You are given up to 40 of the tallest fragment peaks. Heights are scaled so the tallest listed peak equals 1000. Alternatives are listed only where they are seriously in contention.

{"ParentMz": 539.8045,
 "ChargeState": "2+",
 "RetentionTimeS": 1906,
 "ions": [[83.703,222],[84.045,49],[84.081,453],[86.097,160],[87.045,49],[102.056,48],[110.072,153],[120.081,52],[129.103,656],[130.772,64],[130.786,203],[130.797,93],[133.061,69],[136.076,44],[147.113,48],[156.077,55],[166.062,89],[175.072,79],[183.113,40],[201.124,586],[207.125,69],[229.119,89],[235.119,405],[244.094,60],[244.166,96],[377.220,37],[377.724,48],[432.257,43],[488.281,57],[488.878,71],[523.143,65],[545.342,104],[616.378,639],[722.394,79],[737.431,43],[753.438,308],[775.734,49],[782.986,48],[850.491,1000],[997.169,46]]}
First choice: DIPHALREK, probability 99%
Molecular formula: C47H79N15O14; Calculated monoisotopic mass: 1077.5931 Da; Error: +1.3 ppm; Intensity explained: 74%; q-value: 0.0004; Source protein: Eukaryotic translation initiation factor 3 subunit E (EIF3E, P60228); Protein positions: 65-73; Organism: Homo sapiens; Neutral mass: 1077.594 Da; Order not shown by the fragments: D1-I2, R7-E8
Peak labels: [(147.113, "y1"), (432.257, "y3"), (545.342, "y4"), (616.378, "y5"), (753.438, "y6"), (377.220, "y6++"), (850.491, "y7"), (229.119, "b2"), (129.103, "y1-H2O"), (201.124, "a2"), (207.125, "PH-CO internal"), (235.119, "PH internal"), (84.045, "imm. E-H2O"), (84.081, "imm. K-NH3"), (86.097, "imm. L/I"), (102.056, "imm. E"), (110.072, "imm. H")]

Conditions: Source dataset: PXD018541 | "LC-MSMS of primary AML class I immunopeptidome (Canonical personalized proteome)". This one is from Homo sapiens. Protease: none. Instrument for these spectra: Q Exactive HF.